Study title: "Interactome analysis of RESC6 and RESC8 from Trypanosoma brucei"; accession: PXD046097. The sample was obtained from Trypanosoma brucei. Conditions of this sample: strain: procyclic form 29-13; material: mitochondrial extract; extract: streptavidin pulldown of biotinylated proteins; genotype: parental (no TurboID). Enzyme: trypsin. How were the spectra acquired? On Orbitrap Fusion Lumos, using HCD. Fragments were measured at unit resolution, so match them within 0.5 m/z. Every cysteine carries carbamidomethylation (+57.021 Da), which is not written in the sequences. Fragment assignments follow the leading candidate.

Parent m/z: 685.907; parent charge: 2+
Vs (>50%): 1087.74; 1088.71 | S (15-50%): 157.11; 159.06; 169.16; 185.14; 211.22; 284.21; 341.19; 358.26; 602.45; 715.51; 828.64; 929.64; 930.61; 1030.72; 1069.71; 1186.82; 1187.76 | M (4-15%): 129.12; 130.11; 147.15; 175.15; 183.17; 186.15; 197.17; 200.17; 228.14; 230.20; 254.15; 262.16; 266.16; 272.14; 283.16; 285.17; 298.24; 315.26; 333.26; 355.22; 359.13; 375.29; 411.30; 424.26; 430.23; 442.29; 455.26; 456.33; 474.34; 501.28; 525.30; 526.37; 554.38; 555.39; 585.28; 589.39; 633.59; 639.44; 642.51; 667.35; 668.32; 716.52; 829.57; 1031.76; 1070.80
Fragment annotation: 175.15: y1 | 262.16: y2 | 375.29: y3 | 474.34: y4 | 602.45: y5 | 715.51: y6 | 828.64: y7 | 929.64: y8 | 1030.72: y9 | 1087.74: y10 | 1186.82: y11 | 642.51: y12^2+ | 185.14: b2 | 284.21: b3 | 341.19: b4 | 442.29: b5 | 1069.71: y10-18 | 633.59: y12-18^2+ | 266.16: b3-18 | 424.26: b5-18 | 525.30: b6-18 | 639.44: b7-17 | 157.11: a2 | 358.26: y6^2+ or y3-17 | 716.52: y6 isotope | 829.57: y7 isotope | 930.61: y8 isotope | 1031.76: y9 isotope | 1070.80: y10-18 isotope | 1088.71: y10 isotope | 1187.76: y11 isotope
Peptide call: SPVGTTLLQVLSR
Certainty: secure, 99%
PTMs: none
Elemental formula: C60H107N17O19
Calculated monoisotopic mass: 1369.7929 Da
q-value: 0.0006
Protein match: very-long-chain (3R)-3-hydroxyacyl-CoA dehydratase (Tb10.406.0290, Q389R7)
Residues: 104-116
Species: Trypanosoma brucei
Neutral mass: 1369.799 Da